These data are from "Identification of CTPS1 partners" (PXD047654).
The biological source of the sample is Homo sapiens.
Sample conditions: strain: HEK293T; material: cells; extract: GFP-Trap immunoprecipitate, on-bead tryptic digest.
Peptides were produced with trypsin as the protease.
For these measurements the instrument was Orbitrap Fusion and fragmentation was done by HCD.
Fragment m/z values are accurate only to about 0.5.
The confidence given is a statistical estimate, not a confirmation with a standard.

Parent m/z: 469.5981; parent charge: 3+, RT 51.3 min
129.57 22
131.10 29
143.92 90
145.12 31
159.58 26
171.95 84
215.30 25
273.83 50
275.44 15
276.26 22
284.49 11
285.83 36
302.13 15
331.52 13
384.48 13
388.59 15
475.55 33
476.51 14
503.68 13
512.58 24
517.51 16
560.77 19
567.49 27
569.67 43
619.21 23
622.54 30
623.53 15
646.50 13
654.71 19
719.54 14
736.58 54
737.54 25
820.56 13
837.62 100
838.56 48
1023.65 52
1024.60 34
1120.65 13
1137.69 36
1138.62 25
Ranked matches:
  VAVNWTNFSLKK 0.99
Explained intensity: 58% | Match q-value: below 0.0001 | Protein match: Protein FAM193B (FAM193B, Q96PV7) | Organism: Homo sapiens
Fragment ions: 275.44: y2, 285.83: b5++, 384.48: b7-H2O++ or b4, 388.59: y3, 475.55: y4, 476.51: y4 iso1, 512.58: y8++, 569.67: y9++, 619.21: y10++, 622.54: y5, 623.53: y5 iso1, 654.71: y11++, 719.54: y6-NH3, 736.58: y6, 737.54: y6 iso1, 820.56: y7-NH3, 837.62: y7, 838.56: y7 iso1, 1023.65: y8, 1024.60: y8 iso1, 1120.65: y9-NH3, 1137.69: y9, 1138.62: y9 iso1